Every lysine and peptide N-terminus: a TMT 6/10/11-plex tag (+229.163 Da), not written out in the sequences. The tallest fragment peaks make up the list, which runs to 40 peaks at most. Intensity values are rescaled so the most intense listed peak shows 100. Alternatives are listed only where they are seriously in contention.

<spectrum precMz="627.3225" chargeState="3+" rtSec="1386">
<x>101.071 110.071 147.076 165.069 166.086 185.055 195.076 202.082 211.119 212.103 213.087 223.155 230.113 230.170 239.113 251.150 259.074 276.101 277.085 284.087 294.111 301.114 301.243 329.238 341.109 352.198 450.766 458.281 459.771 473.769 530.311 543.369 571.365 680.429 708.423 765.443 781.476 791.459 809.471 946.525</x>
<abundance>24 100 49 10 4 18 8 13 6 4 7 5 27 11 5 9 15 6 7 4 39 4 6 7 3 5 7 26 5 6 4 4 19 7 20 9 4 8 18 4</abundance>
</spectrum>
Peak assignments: 147.08 y1 +Q, 294.11 y2 +M(ox), 329.24 b1 +V, 458.28 b2 +E, 571.37 b3 +L, 708.42 b4 +H, 809.47 b5 +T, 946.53 b6 +H, 473.77 b6++, 530.31 b7++ +L, 230.11 y2-CH4SO, 276.10 y2-H2O, 277.09 y2-NH3, 791.46 b5-H2O, 301.24 a1, 543.37 a3, 680.43 a4, 781.48 a5, 211.12 int. HT-CO, 223.16 int. LH-CO, 239.11 int. HT, 251.15 int. LH, 301.11 int. GQD, 352.20 int. LHT, 101.07 Q immonium, 110.07 H immonium, 230.17 cleaved tag
Top candidate: VELHTHLAGQDGVM(ox)Q 99%
Modifications: oxidation on M14
Theoretical neutral mass: 1878.9461 Da
Precursor mass error: -0.2 ppm
Matched intensity: 80%
Backbone bonds with an ion: 9 of 14
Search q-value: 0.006
Source protein: Copper chaperone PCu(A)C (RSP_2017, Q3J4W6)
Protein's organism: Cereibacter sphaeroides
Neutral mass: 1878.946 Da
Cleavage: one end was not made by the enzyme

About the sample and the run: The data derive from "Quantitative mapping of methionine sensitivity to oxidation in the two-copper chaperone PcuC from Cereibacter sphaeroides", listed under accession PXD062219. The material is from Cereibacter sphaeroides. The study asks whether copper-coordinating methionines of the periplasmic copper chaperone PcuC differ in oxidation sensitivity from non-coordinating ones, and whether copper binding changes this. Purified apo or copper-loaded PcuC was oxidised with 18O-labelled hydrogen peroxide over time or labelled with a methionine-specific oxaziridine probe at increasing doses. Per-residue oxidation was quantified by TMT-multiplexed LC-MS/MS in triplicate. Recorded for this sample: material: purified recombinant protein (PcuC). Proteins were cut into peptides with trypsin. Which instrument? Q Exactive.